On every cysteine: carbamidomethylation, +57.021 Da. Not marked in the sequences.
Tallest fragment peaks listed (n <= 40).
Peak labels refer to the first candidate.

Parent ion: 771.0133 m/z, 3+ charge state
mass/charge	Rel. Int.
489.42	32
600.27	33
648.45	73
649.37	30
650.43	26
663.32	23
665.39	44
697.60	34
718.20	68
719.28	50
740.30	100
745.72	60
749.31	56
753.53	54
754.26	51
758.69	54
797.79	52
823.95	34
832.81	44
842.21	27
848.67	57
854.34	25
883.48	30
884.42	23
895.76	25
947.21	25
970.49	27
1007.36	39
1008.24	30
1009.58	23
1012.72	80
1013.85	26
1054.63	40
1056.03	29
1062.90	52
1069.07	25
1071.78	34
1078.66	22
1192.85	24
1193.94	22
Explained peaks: 648.45 (y5), 848.67 (y7), 758.69 (y12++), 832.81 (b14++), 947.21 (b16++), 1012.72 (b17++), 1069.07 (b18++)
Putative peptide: GIESDFFYEDMESLTQMLR
Assignment confidence: good, 90%
PTMs: none | Chemical formula: C101H151N23O35S2 | Theoretical neutral mass: 2310.0184 Da | Explained intensity: 22% | Bond coverage: 6 of 18 | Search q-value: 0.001 | Protein: Interferon-related developmental regulator 1 (IFRD1, O00458) | Protein positions: 299-317 | Species: Homo sapiens | Neutral mass: 2310.018 Da | Order not fixed by the main ion series: G1-F7, Y8-E12, S13-L14, T15-Q16

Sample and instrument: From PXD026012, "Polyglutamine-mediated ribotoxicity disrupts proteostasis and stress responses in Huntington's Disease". The study covers Homo sapiens and Mus musculus. The proteins had been digested by trypsin. Fragment m/z values are accurate only to about 0.5.